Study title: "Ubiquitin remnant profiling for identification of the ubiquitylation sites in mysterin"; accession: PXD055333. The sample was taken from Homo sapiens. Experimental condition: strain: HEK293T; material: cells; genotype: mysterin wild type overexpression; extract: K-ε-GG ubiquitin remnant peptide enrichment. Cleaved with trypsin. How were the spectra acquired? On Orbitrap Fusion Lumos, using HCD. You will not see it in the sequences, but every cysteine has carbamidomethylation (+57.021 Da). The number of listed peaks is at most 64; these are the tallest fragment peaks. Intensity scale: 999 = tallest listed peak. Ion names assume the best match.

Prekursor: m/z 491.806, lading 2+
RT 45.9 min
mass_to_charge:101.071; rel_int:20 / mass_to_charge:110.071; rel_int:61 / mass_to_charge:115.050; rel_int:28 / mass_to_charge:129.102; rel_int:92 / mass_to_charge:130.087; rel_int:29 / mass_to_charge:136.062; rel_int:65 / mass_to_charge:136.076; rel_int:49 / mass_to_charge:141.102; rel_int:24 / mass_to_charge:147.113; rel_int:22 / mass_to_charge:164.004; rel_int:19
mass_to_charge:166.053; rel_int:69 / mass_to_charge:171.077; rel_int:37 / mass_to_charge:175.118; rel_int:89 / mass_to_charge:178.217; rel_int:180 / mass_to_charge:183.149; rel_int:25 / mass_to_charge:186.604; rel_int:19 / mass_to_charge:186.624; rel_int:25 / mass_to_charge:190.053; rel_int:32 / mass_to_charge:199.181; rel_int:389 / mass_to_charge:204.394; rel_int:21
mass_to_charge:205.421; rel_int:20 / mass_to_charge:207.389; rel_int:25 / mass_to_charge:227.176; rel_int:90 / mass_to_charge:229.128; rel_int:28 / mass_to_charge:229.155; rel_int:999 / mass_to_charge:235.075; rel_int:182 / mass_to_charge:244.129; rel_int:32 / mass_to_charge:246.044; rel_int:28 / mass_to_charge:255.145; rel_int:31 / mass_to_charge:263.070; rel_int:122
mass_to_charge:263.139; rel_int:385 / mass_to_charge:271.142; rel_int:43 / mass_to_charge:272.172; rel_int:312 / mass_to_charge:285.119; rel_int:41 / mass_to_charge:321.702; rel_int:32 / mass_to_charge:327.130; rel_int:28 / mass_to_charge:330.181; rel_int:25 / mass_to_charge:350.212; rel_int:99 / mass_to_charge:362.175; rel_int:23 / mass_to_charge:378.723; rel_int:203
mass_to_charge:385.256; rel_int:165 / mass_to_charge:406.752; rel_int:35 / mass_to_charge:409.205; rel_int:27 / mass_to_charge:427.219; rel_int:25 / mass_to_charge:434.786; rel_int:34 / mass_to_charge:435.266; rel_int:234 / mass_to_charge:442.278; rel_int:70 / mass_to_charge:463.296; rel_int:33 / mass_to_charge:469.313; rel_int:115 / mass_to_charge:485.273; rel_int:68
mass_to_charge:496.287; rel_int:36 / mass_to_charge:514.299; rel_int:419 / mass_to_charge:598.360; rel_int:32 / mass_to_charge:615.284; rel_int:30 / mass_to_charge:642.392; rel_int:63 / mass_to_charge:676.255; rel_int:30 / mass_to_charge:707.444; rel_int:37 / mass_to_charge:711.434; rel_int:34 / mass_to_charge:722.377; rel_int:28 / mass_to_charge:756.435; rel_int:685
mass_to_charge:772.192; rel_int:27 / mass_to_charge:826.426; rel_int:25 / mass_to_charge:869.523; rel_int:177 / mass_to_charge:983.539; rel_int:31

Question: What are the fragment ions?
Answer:
- y1, 175.118
- a2, 199.181
- b2, 227.176
- y2-17, 255.145
- y2, 272.172
- y5(2+), 378.723
- y3, 385.256
- y6(2+), 435.266
- b3, 469.313
- int(LK[GG]E), 485.273
- y4-18, 496.287
- y4, 514.299
- b4, 598.360
- b5, 711.434
- y5, 756.435
- y6, 869.523

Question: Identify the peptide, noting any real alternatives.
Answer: LLK[GG]ELPR [high, 99%]

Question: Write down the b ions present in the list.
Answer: b2, b3, b4 and b5.

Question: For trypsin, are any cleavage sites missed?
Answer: No, none.

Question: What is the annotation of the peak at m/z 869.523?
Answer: The peak at m/z 869.523 belongs to y6, i.e. the last 6 residues (LKELPR), charge 1+.